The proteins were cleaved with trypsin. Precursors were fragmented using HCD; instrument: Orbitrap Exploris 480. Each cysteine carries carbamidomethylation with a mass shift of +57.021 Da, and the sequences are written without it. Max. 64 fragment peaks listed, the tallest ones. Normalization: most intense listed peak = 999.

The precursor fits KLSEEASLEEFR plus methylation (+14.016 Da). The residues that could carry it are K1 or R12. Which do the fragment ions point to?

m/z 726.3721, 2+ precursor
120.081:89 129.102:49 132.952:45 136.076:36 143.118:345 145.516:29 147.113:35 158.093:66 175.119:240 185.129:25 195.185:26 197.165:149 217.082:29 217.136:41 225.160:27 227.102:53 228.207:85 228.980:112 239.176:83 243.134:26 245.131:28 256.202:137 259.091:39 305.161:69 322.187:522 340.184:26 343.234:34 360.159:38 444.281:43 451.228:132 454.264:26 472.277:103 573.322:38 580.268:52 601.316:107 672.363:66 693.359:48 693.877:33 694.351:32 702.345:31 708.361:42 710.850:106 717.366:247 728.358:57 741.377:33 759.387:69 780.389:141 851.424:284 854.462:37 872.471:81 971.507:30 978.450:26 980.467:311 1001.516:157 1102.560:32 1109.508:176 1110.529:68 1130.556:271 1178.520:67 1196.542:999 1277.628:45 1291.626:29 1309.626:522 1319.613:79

With the modification at K1, the peptide reads K[Methyl]LSEEASLEEFR. A modification at K1 accounts for y2 at 322.187, y10 at 1196.542 and y11 at 1309.626, whereas one at R12 does not.

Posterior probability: 90%
Annotation: imm F (120.081) | y1-NH3 (158.093) | y1 (175.119) | internal-SE (217.082) | a2 (228.207) | b2-NH3 (239.176) | internal-LE (243.134) | b2 (256.202) | internal-EE (259.091) | y2-NH3 (305.161) | y2 (322.187) | b3 (343.234) | a4 (444.281) | y3 (451.228) | b4-H2O (454.264) | b4 (472.277) | a5 (573.322) | y4 (580.268) | b5 (601.316) | y5 (693.359) | precursor-H2O²⁺ (717.366) | b7-H2O (741.377) | b7 (759.387) | y6 (780.389) | y7 (851.424) | b8-H2O (854.462) | b8 (872.471) | y8 (980.467) | b9 (1001.516) | a10 (1102.560) | y9 (1109.508) | b10 (1130.556) | y10 (1196.542) | b11 (1277.628) | y11-H2O (1291.626) | y11 (1309.626)